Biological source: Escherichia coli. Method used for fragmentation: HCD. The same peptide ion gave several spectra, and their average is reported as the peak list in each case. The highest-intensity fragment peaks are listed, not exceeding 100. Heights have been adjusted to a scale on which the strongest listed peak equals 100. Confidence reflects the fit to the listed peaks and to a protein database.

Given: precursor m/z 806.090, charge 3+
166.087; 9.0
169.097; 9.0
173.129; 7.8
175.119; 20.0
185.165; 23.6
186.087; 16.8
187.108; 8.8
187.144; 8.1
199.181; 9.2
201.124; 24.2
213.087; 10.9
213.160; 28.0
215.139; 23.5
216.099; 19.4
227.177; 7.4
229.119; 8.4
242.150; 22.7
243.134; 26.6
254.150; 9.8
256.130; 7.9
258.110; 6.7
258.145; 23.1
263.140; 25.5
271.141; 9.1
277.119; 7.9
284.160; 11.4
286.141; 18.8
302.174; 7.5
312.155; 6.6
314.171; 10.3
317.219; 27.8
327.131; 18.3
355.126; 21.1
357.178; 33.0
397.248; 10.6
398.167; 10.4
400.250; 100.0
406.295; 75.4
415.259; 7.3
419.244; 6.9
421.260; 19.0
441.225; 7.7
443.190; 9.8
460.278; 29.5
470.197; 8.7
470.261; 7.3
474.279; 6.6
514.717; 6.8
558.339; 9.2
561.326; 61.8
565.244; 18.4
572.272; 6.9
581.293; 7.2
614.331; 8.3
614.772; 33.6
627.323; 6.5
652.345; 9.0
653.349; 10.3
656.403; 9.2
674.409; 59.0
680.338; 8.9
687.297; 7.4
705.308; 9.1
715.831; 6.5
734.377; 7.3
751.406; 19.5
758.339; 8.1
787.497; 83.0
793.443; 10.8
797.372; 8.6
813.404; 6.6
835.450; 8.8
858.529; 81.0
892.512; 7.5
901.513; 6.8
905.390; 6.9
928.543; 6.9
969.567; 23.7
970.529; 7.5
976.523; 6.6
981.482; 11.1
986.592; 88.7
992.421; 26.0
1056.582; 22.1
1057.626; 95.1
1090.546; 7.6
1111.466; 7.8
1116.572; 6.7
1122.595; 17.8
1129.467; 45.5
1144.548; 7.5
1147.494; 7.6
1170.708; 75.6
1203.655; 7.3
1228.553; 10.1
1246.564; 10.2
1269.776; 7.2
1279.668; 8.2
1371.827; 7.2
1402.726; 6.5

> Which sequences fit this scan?
ANDAAGDGTTTATVLAQAIITE(me)GLK
Probability: 0.99
Not ruled out: none found

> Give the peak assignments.
173.129: internal TV-CO
185.165: internal VL-CO
186.087: b2
187.144: internal IT-CO
199.181: internal II-CO
201.124: internal TV
213.160: internal VL
215.139: internal IT
227.177: internal II
258.110: internal DAA
271.141: internal AQA
314.171: internal E(me)GL
317.219: y3
355.126: b4-NH3
421.260: y8-NH3++
443.190: b5
460.278: y4
561.326: y5
656.403: y6-H2O
674.409: y6
787.497: y7
858.529: y8
892.512: y18-H2O++
901.513: y18++
969.567: y9-NH3
986.592: y9
1057.626: y10
1129.467: b13-H2O
1147.494: b13
1170.708: y11
1228.553: b14-H2O
1246.564: b14
1269.776: y12

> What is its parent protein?
Chaperonin GroEL (groEL, P0A6F5), residues 81 to 105.

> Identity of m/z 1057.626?
That peak, m/z 1057.626, is y10: the last 10 residues (AQAIITEGLK), charge 1+.